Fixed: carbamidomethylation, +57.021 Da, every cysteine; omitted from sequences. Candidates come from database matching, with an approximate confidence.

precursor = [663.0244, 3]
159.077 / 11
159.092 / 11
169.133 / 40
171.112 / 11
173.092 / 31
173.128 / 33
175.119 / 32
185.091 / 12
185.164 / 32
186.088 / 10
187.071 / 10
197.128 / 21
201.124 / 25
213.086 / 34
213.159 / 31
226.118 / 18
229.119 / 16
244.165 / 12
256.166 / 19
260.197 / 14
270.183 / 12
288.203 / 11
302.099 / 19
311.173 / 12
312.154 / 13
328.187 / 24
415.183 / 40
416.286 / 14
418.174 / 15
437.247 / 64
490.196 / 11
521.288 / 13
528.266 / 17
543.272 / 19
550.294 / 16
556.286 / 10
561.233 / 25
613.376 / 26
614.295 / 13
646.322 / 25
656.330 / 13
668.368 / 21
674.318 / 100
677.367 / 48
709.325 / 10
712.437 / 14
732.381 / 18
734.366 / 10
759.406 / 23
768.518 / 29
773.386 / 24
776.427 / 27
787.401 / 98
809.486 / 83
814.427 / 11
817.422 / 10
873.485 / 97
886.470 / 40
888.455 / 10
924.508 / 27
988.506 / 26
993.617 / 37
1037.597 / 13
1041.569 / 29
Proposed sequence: MKDDAIIVLDPVNM(ox)GVIK
Estimated confidence: very strong, 99%
Also possible: none found
Elemental formula: C87H151N21O27S2 | Precursor error: -0.8 ppm | Intensity explained: 53% | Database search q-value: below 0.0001 | Protein match: Aspartate-semialdehyde dehydrogenase (asd, Q1LKH8) | Position in protein: 102-119 | Protein's organism: Cupriavidus metallidurans | Observed mass: 1986.051 Da
Fragment ions: y2 at 260.197, int(GVI) at 270.183, int(DDA) at 302.099, int(PVN) at 311.173, int(DPV) at 312.154, int(VLD) at 328.187, int(DDAI) at 415.183, y4 at 416.286, int(VNM(ox)G) at 418.174, y8 2+ at 437.247, b4 at 490.196, b5 at 561.233, int(PVNM(ox)GV) at 614.295, a6 at 646.322, b6 at 674.318, y6 at 677.367, y7-CH4SO at 712.437, y7-NH3 at 759.406, y7 at 776.427, b7 at 787.401, y8-CH4SO at 809.486, y8 at 873.485, b8 at 886.470, y9 at 988.506, y10-CH4SO at 1037.597

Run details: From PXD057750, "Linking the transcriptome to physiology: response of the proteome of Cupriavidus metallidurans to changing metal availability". The sample is from Cupriavidus metallidurans CH34. Sample details: medium: Tris-buffered mineral salt medium with sodium gluconate. Digested with trypsin. Instrument and fragmentation method: Orbitrap Exploris 480, HCD.